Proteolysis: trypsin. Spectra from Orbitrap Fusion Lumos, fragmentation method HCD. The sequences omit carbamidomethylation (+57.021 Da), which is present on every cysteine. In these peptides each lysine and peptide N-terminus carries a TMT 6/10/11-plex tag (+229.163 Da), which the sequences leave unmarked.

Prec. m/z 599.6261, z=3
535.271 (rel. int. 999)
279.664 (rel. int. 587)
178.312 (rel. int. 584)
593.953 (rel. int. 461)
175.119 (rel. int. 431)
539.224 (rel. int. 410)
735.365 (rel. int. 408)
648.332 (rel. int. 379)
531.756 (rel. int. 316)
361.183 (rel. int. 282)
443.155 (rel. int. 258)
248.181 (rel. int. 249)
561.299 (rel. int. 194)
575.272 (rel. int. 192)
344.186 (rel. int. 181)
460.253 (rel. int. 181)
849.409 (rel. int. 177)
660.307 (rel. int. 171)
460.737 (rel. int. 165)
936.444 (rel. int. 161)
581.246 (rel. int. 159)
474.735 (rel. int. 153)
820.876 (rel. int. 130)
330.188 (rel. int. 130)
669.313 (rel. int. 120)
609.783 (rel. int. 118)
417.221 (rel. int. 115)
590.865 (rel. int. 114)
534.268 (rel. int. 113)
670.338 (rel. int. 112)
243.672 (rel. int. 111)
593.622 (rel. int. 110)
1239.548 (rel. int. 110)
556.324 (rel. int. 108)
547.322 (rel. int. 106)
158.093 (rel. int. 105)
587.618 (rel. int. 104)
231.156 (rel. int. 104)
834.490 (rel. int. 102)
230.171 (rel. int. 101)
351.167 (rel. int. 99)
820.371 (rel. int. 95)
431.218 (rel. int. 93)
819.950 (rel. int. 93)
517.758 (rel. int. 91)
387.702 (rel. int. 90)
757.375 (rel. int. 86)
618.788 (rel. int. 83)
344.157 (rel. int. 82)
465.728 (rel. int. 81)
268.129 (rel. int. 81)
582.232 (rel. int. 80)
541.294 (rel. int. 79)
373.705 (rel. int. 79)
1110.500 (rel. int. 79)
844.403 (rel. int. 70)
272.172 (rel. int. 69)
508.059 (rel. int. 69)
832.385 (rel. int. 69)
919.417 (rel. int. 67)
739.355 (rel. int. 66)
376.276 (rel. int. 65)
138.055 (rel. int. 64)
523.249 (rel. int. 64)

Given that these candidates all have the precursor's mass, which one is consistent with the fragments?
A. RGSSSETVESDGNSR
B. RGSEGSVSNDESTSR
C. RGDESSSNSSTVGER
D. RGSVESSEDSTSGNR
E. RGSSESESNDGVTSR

RGDESSSNSSTVGER (C).

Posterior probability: 99%
Fragment assignments: y1+ 175.12; y3+ 361.18; y4+ 460.25; y5+ 561.30; y6+ 648.33; y7+ 735.37; y8+ 849.41; y9+ 936.44; y11+ 1110.50; y12+ 1239.55; b3++ 279.66; b4++ 344.19; b5++ 387.70; b6++ 431.22; b7++ 474.74; b8++ 531.76; b9++ 575.27; b10++ 618.79; b11++ 669.31; y1-NH3+ 158.09; y3-NH3+ 344.16; y8-NH3+ 832.39; y9-NH3+ 919.42; b3-NH3+ 541.29; b4-NH3+ 670.34; b5-NH3+ 757.38; b6-NH3+ 844.40; b7-H2O++ 465.73; b10-H2O++ 609.78; b11-H2O++ 660.31; prec-H2O+++ 593.62; prec-NH3+++ 593.95; cleaved tag 230.17